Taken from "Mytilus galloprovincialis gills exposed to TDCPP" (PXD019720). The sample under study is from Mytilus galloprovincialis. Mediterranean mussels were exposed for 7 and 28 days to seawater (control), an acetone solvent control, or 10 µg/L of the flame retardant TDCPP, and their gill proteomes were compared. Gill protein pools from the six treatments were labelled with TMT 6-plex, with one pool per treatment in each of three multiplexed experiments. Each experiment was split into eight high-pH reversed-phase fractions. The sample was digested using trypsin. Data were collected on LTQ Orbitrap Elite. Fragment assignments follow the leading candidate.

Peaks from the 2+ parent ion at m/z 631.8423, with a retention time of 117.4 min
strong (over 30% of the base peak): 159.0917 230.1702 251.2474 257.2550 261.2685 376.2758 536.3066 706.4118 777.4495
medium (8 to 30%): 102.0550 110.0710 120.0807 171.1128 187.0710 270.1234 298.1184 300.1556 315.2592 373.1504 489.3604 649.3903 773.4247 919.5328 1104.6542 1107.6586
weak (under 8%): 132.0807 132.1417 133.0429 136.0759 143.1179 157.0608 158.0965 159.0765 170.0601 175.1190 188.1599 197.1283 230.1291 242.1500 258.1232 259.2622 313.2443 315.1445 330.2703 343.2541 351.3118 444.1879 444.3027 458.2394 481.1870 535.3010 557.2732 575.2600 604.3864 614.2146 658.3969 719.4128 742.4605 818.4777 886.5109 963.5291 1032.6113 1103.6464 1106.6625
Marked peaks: 376.28 is y1+ +K[TMT6plex], 536.31 is y2+ +C[Carbamidomethyl], 649.39 is y3+ +L, 706.41 is y4+ +G, 777.45 is y5+ +A, 963.53 is y6+ +W, 171.11 is b2+ +LG, 300.16 is b3+ +E, 557.27 is b5+ +WA, 143.12 is a2+, 242.15 is internal-AGL, 315.14 is internal-WAG, 373.15 is internal-GEW, 444.19 is internal-GEWA, 102.06 is Imm-E, 133.04 is Imm-C(cam), 159.09 is Imm-W, 230.17 is cleaved tag
Putative peptide: LGEWAGLC[Carbamidomethyl]K[TMT6plex]
Match confidence: 99%
Lower-ranked matches: nothing close
PTMs: carbamidomethylation on C8 and a TMT 6/10/11-plex tag on K9
Formula: C54[13C]4H92N13[15N]O15S
Theoretical neutral mass: 1261.6692 Da
Intensity explained: 49%
Cleavages seen: 7 of 8